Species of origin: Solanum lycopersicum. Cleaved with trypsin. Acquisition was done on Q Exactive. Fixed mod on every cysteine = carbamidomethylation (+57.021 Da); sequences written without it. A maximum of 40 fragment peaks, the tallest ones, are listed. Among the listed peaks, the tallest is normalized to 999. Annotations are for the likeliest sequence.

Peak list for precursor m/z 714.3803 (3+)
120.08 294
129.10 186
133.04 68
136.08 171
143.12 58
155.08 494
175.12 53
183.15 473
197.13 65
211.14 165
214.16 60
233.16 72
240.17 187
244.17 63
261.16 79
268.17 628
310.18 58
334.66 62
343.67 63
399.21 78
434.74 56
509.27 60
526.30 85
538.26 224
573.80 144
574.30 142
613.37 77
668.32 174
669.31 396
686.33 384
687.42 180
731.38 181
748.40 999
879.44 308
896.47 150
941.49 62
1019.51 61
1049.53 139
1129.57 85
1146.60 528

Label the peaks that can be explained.
y2 = 310.18 | y4 = 538.26 | y6 = 748.40 | y7 = 879.44 | y9 = 1049.53 | y10 = 1146.60 | y10 2+ = 573.80 | b5 = 526.30 | b6 = 686.33 | b8 = 896.47 | y1-H2O = 129.10 | y6-NH3 = 731.38 | y10-NH3 = 1129.57 | b5-NH3 = 509.27 | b6-H2O = 668.32 | b6-NH3 = 669.31 | a2 = 214.16 | internal PG = 155.08 | internal PI-CO = 183.15 | internal VP = 197.13 | internal PI = 211.14 | internal PGI = 268.17 | internal PGIM = 399.21 | Imm-C(cam) = 133.04 | Imm-Y = 136.08

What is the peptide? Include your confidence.
QIGINCPIVPGIMPINNYK
Est. probability: 0.99
Could also be: none close